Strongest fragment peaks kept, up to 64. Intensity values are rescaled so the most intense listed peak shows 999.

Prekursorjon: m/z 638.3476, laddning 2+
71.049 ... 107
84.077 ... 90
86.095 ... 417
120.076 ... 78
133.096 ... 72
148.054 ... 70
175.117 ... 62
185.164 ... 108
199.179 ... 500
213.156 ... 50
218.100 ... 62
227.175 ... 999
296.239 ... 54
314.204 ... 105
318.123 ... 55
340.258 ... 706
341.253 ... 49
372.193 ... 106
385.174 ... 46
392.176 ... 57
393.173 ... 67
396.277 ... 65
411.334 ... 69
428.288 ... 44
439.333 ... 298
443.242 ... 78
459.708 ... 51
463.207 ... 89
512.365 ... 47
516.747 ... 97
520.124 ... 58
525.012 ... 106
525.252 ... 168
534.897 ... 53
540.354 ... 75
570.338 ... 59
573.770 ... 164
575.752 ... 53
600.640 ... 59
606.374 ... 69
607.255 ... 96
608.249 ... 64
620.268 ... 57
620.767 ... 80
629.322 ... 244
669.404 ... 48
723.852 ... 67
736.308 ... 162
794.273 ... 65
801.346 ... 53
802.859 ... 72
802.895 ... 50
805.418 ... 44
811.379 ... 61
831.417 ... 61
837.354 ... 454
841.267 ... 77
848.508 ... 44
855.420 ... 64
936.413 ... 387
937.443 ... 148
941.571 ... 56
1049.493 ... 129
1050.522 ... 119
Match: LLIVTEGSAGC(cam)R
Confidence in the match: 0.90
Modifications: carbamidomethylation on C11 | Formula: C53H94N16O18S | Calculated mass: 1274.6653 Da | Error: +12.0 ppm | Intensity explained: 59% | Cleavages seen: 8 of 11 | Protein match: fructokinase (L484_002798, W9SXQ4) | Residues: 241-252
Ion assignments:
86.095 → imm(L/I)
175.117 → y1
199.179 → a2
227.175 → b2
314.204 → internal IVT
318.123 → y2-17
340.258 → b3
392.176 → y3
411.334 → a4
439.333 → b4
459.708 → y9-18^2
463.207 → y4
516.747 → y10-17^2
525.252 → y10^2
607.255 → y6
736.308 → y7
837.354 → y8
936.413 → y9
1049.493 → y10

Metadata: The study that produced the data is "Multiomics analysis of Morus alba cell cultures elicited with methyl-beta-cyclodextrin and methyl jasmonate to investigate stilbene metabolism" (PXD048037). The material is from Morus alba. Sample details: material: suspension culture cells; extract: total protein, phenol extraction, tryptic digest; time: 72 h. Digest: trypsin. Instrument used: 6550 iFunnel Q-TOF LC/MS. Fragmentation used: CID.